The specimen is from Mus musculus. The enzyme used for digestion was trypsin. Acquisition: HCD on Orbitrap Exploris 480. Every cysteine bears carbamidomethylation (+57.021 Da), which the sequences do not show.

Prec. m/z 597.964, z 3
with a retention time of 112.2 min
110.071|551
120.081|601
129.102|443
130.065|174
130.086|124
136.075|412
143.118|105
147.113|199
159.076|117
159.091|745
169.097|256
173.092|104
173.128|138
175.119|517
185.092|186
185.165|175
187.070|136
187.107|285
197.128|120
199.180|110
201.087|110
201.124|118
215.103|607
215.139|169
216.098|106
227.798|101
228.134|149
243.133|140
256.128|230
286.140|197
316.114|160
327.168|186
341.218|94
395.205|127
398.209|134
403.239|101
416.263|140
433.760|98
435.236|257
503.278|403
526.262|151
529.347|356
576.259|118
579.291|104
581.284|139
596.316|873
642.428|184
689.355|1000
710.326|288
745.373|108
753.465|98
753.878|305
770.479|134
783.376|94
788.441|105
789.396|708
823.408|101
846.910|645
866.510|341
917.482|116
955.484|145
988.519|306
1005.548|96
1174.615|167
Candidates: {"VDAEWWAETLRPYR": "99%"}
Elemental formula: C83H118N22O23
Explained intensity: 54%
Bond coverage: 9 of 13
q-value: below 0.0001
From protein: DNA repair protein complementing XP-C cells homolog (Xpc, P51612)
Residues: 591-604
Neutral mass: 1790.870 Da
Fragment matches:
m/z 136.075: Y immonium
m/z 159.076: int. DA-CO
m/z 159.091: W immonium
m/z 173.092: int. AE-CO
m/z 175.119: y1
m/z 187.070: int. DA
m/z 187.107: a2
m/z 197.128: int. TL-H2O
m/z 201.087: int. AE
m/z 215.103: b2
m/z 215.139: int. TL
m/z 286.140: b3
m/z 316.114: int. DAE
m/z 403.239: y6++
m/z 435.236: y3
m/z 503.278: y8++
m/z 596.316: y9++
m/z 689.355: y10++
m/z 753.878: y11++
m/z 788.441: y6-NH3
m/z 789.396: y12++
m/z 846.910: y13++
m/z 917.482: y7-NH3
m/z 988.519: y8-NH3
m/z 1005.548: y8